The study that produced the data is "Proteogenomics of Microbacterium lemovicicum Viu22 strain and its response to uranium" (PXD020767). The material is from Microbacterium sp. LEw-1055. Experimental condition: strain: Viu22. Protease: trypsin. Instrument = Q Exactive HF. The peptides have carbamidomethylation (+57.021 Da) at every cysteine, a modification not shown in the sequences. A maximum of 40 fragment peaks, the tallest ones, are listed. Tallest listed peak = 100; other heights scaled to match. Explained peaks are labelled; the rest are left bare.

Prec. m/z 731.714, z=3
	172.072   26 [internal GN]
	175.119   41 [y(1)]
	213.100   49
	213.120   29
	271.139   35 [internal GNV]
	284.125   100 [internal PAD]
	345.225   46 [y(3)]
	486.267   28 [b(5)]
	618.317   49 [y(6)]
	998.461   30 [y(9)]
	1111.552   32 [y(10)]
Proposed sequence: SKGNVVTPADILDQHGTDAVR
Assignment confidence: strong
Formula: C92H153N29O33
Intensity explained: 83%
Bonds covered: 6 of 20
Observed mass: 2192.120 Da
Stretches of unproven order: S1-V5, V6-I11, D13-H15, G16-D18, A19-V20